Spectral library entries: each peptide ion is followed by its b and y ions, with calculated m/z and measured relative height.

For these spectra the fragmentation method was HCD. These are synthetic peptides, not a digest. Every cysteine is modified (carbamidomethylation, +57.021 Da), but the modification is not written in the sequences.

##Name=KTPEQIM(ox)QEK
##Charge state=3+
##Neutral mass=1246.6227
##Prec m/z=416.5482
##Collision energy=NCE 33
mz intensity assignment
147.113 252 y1
228.626 42 b4^2+
230.150 213 b2
276.155 224 y2
292.656 20 b5^2+
327.203 146 b3
332.670 44 y5^2+
349.198 11 b6^2+
404.214 207 y3
456.245 250 b4
461.221 31 y7^2+
509.747 26 y8^2+
551.249 999 y4
584.304 196 b5
664.333 286 y5
697.388 36 b6
792.392 25 y6
921.435 19 y7
$$$$

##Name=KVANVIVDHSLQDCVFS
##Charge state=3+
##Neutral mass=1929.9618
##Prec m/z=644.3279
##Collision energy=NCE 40
mz intensity assignment
106.050 370 y1
228.171 239 b2
253.118 999 y2
299.208 152 b3
413.251 80 b4
488.782 310 b9^2+
512.319 613 b5
532.298 603 b10^2+
588.840 182 b11^2+
625.403 165 b6
652.870 202 b12^2+
710.383 609 b13^2+
724.472 123 b7
790.398 78 b14^2+
839.499 282 b8
976.557 138 b9
1063.589 98 b10
1176.674 120 b11
$$$$

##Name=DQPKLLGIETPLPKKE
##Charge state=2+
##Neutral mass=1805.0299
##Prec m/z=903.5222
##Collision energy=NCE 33
mz intensity assignment
148.060 15 y1
244.093 389 b2
276.155 481 y2
341.146 37 b3
404.250 110 y3
469.241 43 b4
501.303 999 y4
548.306 11 b10^2+
582.325 330 b5
614.387 29 y5
669.406 19 y12^2+
695.409 147 b6
711.440 337 y6
733.453 71 y13^2+
752.430 31 b7
781.979 595 y14^2+
812.488 191 y7
829.996 68 b15^2+
846.009 46 y15^2+
865.514 36 b8
941.530 150 y8
994.557 41 b9
1054.614 66 y9
1095.604 62 b10
1111.636 565 y10
1192.657 15 b11
1224.720 430 y11
1305.741 108 b12
1337.804 318 y12
1465.899 61 y13
1530.889 15 b14
1562.952 149 y14
$$$$

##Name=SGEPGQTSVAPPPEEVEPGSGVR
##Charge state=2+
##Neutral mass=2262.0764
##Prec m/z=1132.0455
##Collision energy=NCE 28
mz intensity assignment
175.119 6 y1
274.103 3 b3
331.209 5 y3
371.156 4 b4
475.262 4 y5
556.236 45 b6
572.315 150 y6
626.812 20 y12^2+
657.284 44 b7
675.338 67 y13^2+
701.358 33 y7
710.857 3 y14^2+
744.316 28 b8
800.426 23 y8
843.384 57 b9
914.421 199 b10
929.469 18 y9
995.497 126 y20^2+
1011.474 16 b11
1058.511 3 y10
1060.019 3 y21^2+
1108.527 4 b12
1155.564 42 y11
1252.617 111 y12
1349.670 999 y13
1420.707 272 y14
1519.775 47 y15
1562.733 4 b16
1606.807 64 y16
1707.855 41 y17
$$$$

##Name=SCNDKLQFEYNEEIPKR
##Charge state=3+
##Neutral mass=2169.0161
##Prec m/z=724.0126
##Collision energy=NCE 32
mz intensity assignment
175.119 374 y1
200.637 33 y3^2+
248.070 385 b2
257.179 32 y4^2+
303.214 36 y2
321.700 18 y5^2+
359.663 20 b6^2+
362.113 38 b3
386.222 27 y6^2+
400.267 999 y3
423.692 104 b7^2+
443.243 86 y7^2+
477.140 153 b4
497.227 76 b8^2+
513.351 480 y4
524.775 122 y8^2+
561.748 86 b9^2+
589.296 29 y9^2+
605.235 86 b5
642.393 544 y5
643.280 37 b10^2+
662.830 41 y10^2+
700.301 135 b11^2+
718.319 270 b6
726.859 23 y11^2+
764.822 53 b12^2+
771.436 454 y6
783.402 20 y12^2+
829.344 60 b13^2+
846.377 306 b7
885.479 630 y7
904.963 34 y14^2+
961.984 106 y15^2+
993.446 134 b8
1048.542 423 y8
1122.488 209 b9
1177.585 175 y9
1285.552 49 b10
1324.653 132 y10
1399.595 16 b11
1452.712 38 y11
1565.796 27 y12
$$$$